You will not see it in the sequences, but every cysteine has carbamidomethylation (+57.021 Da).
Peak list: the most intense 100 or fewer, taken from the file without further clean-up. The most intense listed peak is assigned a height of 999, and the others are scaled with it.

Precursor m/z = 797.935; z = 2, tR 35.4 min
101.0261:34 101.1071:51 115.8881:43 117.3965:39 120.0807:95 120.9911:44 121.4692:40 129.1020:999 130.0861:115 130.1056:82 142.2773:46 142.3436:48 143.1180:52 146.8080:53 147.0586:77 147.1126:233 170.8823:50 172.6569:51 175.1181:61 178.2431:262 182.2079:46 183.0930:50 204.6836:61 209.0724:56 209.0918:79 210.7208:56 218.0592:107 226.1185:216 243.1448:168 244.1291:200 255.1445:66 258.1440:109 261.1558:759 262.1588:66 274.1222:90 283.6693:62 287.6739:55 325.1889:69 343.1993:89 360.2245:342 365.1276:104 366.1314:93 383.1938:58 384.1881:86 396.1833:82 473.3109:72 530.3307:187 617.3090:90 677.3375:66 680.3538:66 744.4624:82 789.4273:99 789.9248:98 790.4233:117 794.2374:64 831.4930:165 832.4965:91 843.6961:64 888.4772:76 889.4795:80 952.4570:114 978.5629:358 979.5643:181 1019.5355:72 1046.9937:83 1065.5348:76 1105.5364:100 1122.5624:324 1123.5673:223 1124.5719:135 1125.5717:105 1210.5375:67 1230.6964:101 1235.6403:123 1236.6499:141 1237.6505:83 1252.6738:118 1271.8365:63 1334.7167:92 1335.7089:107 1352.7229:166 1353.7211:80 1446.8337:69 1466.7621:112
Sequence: KNTCVFSTLAIVNK
Confidence: 90%
PTMs: only the fixed ones
Chemical formula: C70H119N19O21S
Theoretical neutral mass: 1593.8549 Da
Intensity explained: 55%
Bonds covered: 6 of 13
Protein match: Hemin-binding protein (CTM50_07800, A0A2D3NBZ8)
Location: 432-445
Taxon: Prevotella intermedia
Order taken from the database: T3-A10
Ions assigned: 129.1020 y1-H2O, 261.1558 y2, 360.2245 y3, 1122.5624 b10, 147.1126 y1, 1123.5673 b10 isotope, 226.1185 b2-NH3, 244.1291 y2-NH3, 243.1448 b2, 1352.7229 y12, 1236.6499 b11 isotope, 1124.5719 b10 2nd isotope, 1235.6403 b11, 790.4233 precursor-NH3++ 2nd isotope, 130.0861 y1-NH3, 1466.7621 y13, 1335.7089 y12-NH3, 1125.5717 b10 3rd isotope, 1105.5364 b10-NH3, 789.4273 precursor-NH3++, 789.9248 precursor-NH3++ isotope, 120.0807 imm F, 1334.7167 b12, 343.1993 y3-NH3, 1237.6505 b11 2nd isotope, 130.1056 y1-H2O isotope, 1353.7211 y12 isotope, 473.3109 y4, 262.1588 y2 isotope, 101.1071 a1

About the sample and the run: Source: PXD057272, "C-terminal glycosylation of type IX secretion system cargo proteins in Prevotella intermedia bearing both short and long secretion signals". The sample was prepared from Prevotella intermedia ATCC 25611 = DSM 20706. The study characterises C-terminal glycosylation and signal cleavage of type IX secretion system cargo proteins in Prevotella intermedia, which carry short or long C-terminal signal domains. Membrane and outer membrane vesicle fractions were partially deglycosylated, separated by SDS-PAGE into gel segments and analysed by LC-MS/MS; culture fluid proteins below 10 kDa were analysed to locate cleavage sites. Sample conditions: strain: ATCC 25611; medium: brain-heart infusion and tryptic soy broth with hemin, vitamin K and cysteine; time: 24 h growth. Digestion protease: trypsin. Note that the instrument was Orbitrap Fusion Lumos.